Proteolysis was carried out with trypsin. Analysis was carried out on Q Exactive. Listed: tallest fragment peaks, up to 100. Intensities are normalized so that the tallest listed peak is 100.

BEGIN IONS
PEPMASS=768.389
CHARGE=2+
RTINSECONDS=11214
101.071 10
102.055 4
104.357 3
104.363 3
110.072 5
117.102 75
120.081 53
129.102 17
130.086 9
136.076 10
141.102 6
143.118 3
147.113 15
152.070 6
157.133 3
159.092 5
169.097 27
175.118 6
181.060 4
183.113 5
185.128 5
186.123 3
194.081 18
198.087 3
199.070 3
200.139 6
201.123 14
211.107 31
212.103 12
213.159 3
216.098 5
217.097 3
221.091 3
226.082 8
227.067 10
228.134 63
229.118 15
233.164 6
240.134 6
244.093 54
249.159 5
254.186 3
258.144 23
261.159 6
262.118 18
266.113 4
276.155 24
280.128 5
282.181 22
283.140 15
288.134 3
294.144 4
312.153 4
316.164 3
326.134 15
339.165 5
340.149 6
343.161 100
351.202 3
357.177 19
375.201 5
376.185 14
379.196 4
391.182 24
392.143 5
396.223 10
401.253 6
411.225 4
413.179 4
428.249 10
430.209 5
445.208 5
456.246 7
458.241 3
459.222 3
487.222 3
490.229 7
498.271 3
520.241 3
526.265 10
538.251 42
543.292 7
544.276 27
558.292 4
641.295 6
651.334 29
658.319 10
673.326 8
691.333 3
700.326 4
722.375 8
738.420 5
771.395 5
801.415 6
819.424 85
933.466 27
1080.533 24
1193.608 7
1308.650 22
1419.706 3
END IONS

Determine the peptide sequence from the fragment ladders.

The neutral mass calculated from the precursor m/z 768.389 and charge 2+ is 1534.763 Da.

y series, C-terminal end first, starting from the mass of water plus a proton (19.018):
y1 147.113: +128.095 = K
y2 276.155: +129.042 = E
y3 391.182: +115.027 = D
y4 538.251: +147.069 = F
y5 651.334: +113.083 = L/I
y6 722.375: +71.041 = A
y7 819.424: +97.049 = P
y8 933.466: +114.042 = N
y9 1080.533: +147.067 = F
y10 1193.608: +113.075 = L/I
y11 1308.650: +115.042 = D
Subtract the last y ion from the whole peptide (MH+): 227.12 = perhaps A + R, or L/I + N, or Q + V (order unknown)

We read the b series from the N-terminus, starting from a proton (1.007):
b2 228.134: +227.127 = perhaps A + R, or L/I + N, or Q + V (order unknown)
b3 343.161: +115.027 = D
b4 456.246: +113.085 = L/I

Reading, N- to C-terminus: {227.127}DLFNPALFDEK (unresolved stretches are given as masses). L stands for leucine or isoleucine, which have the same mass.

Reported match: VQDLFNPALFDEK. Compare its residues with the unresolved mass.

VQ weighs 227.127, for the gap of 227.127.
Whole peptide: calculated 1534.767 Da, measured 1534.763.

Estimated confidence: 99%
Peak labels:
147.113: y(1)+
276.155: y(2)+
391.182: y(3)+
538.251: y(4)+
651.334: y(5)+
722.375: y(6)+
819.424: y(7)+
933.466: y(8)+
1080.533: y(9)+
1193.608: y(10)+
1308.650: y(11)+
228.134: b(2)+
343.161: b(3)+
456.246: b(4)+
129.102: y(1)-H2O+
130.086: y(1)-NH3+
258.144: y(2)-H2O+
520.241: y(4)-H2O+
801.415: y(7)-H2O+
211.107: b(2)-NH3+
326.134: b(3)-NH3+
700.326: b(6)-NH3+
200.139: a(2)+
428.249: a(4)+
141.102: internal-PA-CO
157.133: internal-AL-CO
169.097: internal-PA
185.128: internal-AL
201.123: internal-DL-CO
212.103: internal-NP
216.098: internal-QD-CO
229.118: internal-DL
233.164: internal-LF-CO
244.093: internal-QD
261.159: internal-LF
262.118: internal-FN
282.181: internal-PAL
283.140: internal-NPA
357.177: internal-QDL
375.201: internal-LFN
376.185: internal-DLF
392.143: internal-FDE
396.223: internal-NPAL
430.209: internal-FNPA
490.229: internal-DLFN
544.276: internal-PALFD
101.071: imm. Q
102.055: imm. E
120.081: imm. F